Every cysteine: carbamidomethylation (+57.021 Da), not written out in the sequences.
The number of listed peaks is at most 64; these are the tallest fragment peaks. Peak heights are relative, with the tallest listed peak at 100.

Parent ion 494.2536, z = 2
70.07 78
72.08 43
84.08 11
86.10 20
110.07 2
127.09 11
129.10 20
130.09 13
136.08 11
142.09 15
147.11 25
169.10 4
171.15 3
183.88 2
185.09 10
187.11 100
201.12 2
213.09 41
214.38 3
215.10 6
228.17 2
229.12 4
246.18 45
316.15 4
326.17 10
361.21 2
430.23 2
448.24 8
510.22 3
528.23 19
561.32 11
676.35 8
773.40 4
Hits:
* DVPDISDVK, probability 99%
Monoisotopic mass: 986.4920 Da; Precursor mass error: +0.6 ppm; Share of listed intensity explained: 90%; Backbone bonds with an ion: 7 of 8; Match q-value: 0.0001; Observed mass: 986.493 Da
Fragment ions:
- y1, 147.11
- y2, 246.18
- y3, 361.21
- y4, 448.24
- y5, 561.32
- y6, 676.35
- y7, 773.40
- b2, 215.10
- y1-H2O, 129.10
- y1-NH3, 130.09
- y2-H2O, 228.17
- y4-H2O, 430.23
- a2, 187.11
- int. PD-CO, 185.09
- int. IS, 201.12
- int. PD, 213.09
- int. DI, 229.12
- int. DIS, 316.15
- int. PDI, 326.17
- int. PDISD, 528.23
- imm. P, 70.07
- imm. V, 72.08
- imm. K-NH3, 84.08
- imm. L/I, 86.10

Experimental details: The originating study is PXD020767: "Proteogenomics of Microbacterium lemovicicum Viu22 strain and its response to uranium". The sample was taken from Microbacterium sp. LEw-1055. The sample: strain: Viu22. Proteins were subjected to digestion with trypsin. Instrument of acquisition: Q Exactive HF.